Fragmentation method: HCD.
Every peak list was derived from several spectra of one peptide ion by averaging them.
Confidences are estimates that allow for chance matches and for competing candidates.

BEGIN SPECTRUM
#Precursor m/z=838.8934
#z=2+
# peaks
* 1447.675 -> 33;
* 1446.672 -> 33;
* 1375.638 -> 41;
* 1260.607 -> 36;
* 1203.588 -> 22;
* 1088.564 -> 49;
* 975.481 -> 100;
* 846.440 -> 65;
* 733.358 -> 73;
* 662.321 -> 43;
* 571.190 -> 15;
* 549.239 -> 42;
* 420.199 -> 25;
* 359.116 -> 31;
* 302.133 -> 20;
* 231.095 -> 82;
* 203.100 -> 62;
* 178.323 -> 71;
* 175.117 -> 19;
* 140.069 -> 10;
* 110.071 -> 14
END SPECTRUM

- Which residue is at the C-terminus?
  R = arginine.

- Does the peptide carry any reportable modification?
  Yes, this peptide has deamidation on N4.

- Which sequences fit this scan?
  TEAN(+0.98)GDIELAIENMR [99%]

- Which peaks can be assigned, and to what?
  {"y1": 175.117, "a2": 203.100, "b2": 231.095, "b3": 302.133, "int AN(+0.98)GD": 359.116, "y3": 420.199, "y4": 549.239, "b6-H2O": 571.190, "y5": 662.321, "y6": 733.358, "y7": 846.440, "y8": 975.481, "y9": 1088.564, "y10": 1203.588, "y11": 1260.607, "y12": 1375.638, "y13": 1446.672, "y13 isotope": 1447.675}

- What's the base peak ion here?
  m/z 975.481 = y8; the last 8 residues (ELAIENMR), charge 1+.